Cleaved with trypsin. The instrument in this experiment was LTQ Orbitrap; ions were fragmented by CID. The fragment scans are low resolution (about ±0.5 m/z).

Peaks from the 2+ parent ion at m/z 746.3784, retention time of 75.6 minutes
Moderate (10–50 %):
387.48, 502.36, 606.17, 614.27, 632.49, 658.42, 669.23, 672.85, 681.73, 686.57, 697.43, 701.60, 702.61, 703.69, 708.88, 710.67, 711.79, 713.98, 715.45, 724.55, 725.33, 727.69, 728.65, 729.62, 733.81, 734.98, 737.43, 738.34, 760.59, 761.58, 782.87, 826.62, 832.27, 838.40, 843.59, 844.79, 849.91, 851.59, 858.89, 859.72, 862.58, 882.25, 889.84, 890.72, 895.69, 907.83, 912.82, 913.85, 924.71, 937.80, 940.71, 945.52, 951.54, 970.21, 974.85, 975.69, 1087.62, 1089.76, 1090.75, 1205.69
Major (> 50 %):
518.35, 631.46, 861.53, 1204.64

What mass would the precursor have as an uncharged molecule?
1490.742 Da, obtained as 2 × (m/z − 1.00728).

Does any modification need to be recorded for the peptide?
No, there is none to report.

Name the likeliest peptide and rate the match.
WTDDLTELMLVR, 99%

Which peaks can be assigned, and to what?
387.48 y3 | 518.35 b4 or y4 | 631.46 b5 or y5 | 737.43 parent-H2O²⁺ | 760.59 y6 | 761.58 y6+i | 843.59 b7-H2O or y7-H2O | 861.53 y7 or b7 | 974.85 y8 | 975.69 y8+i | 1087.62 b9-H2O | 1089.76 y9 | 1090.75 y9+i | 1204.64 y10 | 1205.69 y10+i

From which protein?
Nesprin-1 (Syne1, Q6ZWR6), residues 7727 to 7738.

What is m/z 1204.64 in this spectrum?
At m/z 1204.64: y10, corresponding to the last 10 residues (DDLTELMLVR), charge 1+.

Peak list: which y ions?
y3, y6, y8, y9 and y10.